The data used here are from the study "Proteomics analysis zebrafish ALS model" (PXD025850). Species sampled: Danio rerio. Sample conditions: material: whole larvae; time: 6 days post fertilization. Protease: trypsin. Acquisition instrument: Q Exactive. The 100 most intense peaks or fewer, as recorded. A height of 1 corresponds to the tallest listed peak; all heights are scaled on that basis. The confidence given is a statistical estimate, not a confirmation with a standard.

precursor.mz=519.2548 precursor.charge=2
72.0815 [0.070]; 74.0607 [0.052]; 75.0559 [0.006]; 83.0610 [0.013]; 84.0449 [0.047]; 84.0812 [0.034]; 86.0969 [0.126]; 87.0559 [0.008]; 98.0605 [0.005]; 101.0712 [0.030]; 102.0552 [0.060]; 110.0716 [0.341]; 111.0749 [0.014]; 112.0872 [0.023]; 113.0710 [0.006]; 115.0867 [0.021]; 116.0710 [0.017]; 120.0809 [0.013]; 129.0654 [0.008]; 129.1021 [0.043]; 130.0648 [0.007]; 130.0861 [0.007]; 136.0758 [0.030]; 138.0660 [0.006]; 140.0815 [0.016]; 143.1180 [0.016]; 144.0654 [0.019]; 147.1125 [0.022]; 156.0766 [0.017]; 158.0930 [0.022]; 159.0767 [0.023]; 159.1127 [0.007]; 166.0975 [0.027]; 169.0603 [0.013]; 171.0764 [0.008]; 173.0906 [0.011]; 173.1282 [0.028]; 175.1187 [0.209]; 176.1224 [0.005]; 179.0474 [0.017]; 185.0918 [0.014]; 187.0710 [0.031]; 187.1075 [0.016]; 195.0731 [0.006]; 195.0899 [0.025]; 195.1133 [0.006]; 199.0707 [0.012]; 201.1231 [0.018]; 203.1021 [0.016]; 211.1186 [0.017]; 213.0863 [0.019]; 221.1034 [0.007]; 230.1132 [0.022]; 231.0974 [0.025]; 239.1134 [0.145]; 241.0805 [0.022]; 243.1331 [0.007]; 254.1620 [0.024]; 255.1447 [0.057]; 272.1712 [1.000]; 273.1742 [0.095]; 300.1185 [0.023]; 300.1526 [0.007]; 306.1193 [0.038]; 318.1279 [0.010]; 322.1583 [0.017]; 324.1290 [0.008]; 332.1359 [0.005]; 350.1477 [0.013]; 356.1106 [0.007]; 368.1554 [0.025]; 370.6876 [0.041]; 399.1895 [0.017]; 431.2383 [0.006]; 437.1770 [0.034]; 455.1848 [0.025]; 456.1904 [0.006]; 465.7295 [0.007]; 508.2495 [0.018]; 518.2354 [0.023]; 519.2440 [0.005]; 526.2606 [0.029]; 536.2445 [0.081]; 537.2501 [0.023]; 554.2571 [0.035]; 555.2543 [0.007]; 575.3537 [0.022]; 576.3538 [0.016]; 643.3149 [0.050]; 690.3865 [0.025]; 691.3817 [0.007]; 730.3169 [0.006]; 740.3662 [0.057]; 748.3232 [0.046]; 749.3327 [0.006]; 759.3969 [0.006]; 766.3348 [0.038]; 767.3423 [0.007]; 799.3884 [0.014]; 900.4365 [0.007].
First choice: HTESVPDPR, 0.99
Formula: C43H68N14O16
Error: +1.2 ppm
Matched intensity: 71%
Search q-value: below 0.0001
Protein match: Calcium-transporting ATPase (atp2a1, Q642Z0)
Residues: 190-198
Protein's organism: Danio rerio
Measured neutral mass: 1036.495 Da
What each peak is: 72.08: immonium V | 74.06: immonium T | 84.04: immonium E-H2O | 102.06: immonium E | 110.07: immonium H | 111.07: immonium H isotope | 112.09: immonium R-NH3 | 158.09: y_1-NH3 | 159.11: internal-SV-CO | 175.12: y_1 | 176.12: y_1 isotope | 185.09: internal-PD-CO | 187.11: internal-SV | 203.10: internal-TE-CO | 211.12: a_2 | 213.09: internal-PD | 221.10: b_2-H2O | 231.10: internal-TE | 239.11: b_2 | 254.16: y_2-H2O | 255.14: y_2-NH3 | 272.17: y_2 | 273.17: y_2 isotope | 300.12: internal-TES-H2O | 318.13: internal-TES | 350.15: b_3-H2O | 368.16: b_3 | 399.19: internal-SVPD | 437.18: b_4-H2O | 455.18: b_4 | 456.19: b_4 isotope | 526.26: a_5 | 536.24: b_5-H2O | 537.25: b_5-H2O isotope | 554.26: b_5 | 748.32: b_7-H2O | 749.33: b_7-H2O isotope | 766.33: b_7 | 767.34: b_7 isotope | 799.39: y_7 | 900.44: y_8